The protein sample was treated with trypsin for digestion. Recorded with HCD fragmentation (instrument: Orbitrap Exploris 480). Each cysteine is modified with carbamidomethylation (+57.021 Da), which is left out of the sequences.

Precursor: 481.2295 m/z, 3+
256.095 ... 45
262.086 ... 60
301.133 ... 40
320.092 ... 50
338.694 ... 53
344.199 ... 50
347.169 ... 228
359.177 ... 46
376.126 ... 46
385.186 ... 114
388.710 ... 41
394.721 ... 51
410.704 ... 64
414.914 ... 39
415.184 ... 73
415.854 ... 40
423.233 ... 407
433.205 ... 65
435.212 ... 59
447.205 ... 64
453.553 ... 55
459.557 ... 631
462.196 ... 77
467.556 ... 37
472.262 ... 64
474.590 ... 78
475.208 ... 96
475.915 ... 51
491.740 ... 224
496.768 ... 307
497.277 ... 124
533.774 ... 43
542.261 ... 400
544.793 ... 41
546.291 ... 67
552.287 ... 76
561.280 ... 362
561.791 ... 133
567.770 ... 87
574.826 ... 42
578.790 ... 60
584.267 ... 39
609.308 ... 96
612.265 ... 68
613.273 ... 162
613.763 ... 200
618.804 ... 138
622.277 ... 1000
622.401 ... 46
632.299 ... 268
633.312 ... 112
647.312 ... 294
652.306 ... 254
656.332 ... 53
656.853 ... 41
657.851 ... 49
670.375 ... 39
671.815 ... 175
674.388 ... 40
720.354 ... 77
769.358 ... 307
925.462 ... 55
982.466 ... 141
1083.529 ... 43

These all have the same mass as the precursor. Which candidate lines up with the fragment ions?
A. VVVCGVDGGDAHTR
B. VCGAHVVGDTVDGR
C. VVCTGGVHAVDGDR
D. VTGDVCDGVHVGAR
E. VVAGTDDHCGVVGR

VVCTGGVHAVDGDR, candidate C. How many b and y ions match? 2 for A, 2 for B, 13 for C, 1 for D and 2 for E.

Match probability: 90%
Fragment assignments: internal CT = 262.086, y3 = 347.169, b3 = 359.177, y7++ = 385.186, y4 = 462.196, y10++ = 491.740, y11++ = 542.261, b12-H2O++ = 567.770, y12-H2O++ = 613.273, y12-NH3++ = 613.763, y12++ = 622.277, y6 = 632.299, y13++ = 671.815, y7 = 769.358, y9 = 925.462, y10 = 982.466, y11 = 1083.529